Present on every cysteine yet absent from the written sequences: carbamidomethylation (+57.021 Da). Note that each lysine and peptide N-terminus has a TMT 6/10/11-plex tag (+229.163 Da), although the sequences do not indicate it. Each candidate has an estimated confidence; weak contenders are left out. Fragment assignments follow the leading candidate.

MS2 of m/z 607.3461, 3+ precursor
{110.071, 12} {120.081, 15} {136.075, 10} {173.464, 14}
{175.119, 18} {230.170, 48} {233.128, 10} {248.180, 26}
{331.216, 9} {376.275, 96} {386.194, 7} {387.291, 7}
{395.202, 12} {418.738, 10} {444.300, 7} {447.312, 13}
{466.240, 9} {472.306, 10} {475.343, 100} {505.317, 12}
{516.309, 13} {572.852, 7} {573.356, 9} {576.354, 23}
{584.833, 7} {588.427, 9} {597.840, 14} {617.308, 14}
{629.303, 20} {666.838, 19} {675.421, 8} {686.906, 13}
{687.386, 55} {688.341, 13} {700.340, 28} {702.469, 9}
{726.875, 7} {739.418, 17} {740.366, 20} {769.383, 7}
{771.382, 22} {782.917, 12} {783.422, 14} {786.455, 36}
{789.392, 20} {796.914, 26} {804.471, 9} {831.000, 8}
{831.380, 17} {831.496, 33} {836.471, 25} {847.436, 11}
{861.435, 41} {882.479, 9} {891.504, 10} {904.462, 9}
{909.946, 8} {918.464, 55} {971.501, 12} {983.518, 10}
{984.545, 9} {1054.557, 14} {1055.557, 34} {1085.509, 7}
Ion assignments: [(136.075, "Imm-Y"), (230.170, "whole tag"), (376.275, "y(1)"), (418.738, "y(5)(2+)"), (444.300, "b(2)"), (505.317, "y(2)"), (576.354, "y(3)"), (687.386, "b(5)"), (739.418, "y(4)"), (786.455, "b(6)"), (836.471, "y(5)"), (984.545, "b(8)")]
Matches:
  ITGADVPTPYAQ[Deamidated]K | 99%
Theoretical neutral mass: 1819.0133 Da
Error: +1.7 ppm
Explained intensity: 29%
Cleavages seen: 8 of 12
From protein: Pyruvate dehydrogenase E1 component subunit beta, mitochondrial (CTHT_0006350, G0RYE0)
Location: 348-360
Measured neutral mass: 1819.016 Da

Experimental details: The biological source of the sample is Thermochaetoides thermophila. Recorded for this sample: strain: CGMCC 3.17990; material: mycelium; medium: CCM medium; time: 3 days growth; temperature: 30, 50 and 55 °C mixed in one TMT set; fraction: 18. The peptides result from digestion with trypsin. The fragmentation method was HCD, and the measurements were made on Q Exactive Plus.